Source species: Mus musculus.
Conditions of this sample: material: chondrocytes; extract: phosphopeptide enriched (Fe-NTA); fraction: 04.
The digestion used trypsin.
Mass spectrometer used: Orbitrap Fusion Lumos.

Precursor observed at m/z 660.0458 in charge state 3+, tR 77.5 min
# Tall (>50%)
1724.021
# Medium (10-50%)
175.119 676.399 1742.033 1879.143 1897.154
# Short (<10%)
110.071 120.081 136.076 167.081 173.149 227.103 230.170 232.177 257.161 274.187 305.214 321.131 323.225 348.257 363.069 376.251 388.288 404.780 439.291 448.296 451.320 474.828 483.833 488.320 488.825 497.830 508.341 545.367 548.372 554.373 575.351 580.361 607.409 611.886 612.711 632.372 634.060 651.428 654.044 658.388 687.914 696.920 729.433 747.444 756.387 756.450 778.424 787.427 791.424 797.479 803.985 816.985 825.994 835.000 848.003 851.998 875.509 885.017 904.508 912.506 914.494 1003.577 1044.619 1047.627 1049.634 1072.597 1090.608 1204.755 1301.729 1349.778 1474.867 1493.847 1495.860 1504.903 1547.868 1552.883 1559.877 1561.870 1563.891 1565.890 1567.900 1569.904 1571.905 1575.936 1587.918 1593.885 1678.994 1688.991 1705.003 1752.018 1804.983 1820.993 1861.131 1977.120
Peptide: (tmtpro)-AK(tmtpro)S(ph)VIDTSTIVR
Confidence in the match: 0.99
Mods: a TMTpro tag on the N-terminus, a TMTpro tag on K2 and phosphorylation on S3
Theoretical neutral mass: 1977.1157 Da
Error: -0.1 ppm
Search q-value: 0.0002
Protein match: Striatin (Strn, O55106)
Protein's organism: Mus musculus
Residues whose order the peaks leave open: T9-I10
Fragment assignments: 676.40: y6, 175.12: y1, 1204.76: b6-H3PO4, 1072.60: y10-H3PO4, 904.51: y8, 1003.58: y9, 439.29: b3-H3PO4 2+, 305.21: intact tag, 488.83: b4-H3PO4 2+, 791.42: y7, 376.25: b1, 747.44: b9-H3PO4 2+, 404.78: b2 2+, 1504.90: y11-H3PO4, 545.37: b5-H3PO4 2+, 348.26: a1, 257.16: y2-NH3, 696.92: b8-H3PO4 2+, 274.19: y2, 658.39: y6-H2O, 654.04: parent-H2O 3+, 488.32: y4, 803.99: b10-H3PO4 2+, 575.35: y5, 787.43: b9-H2O 2+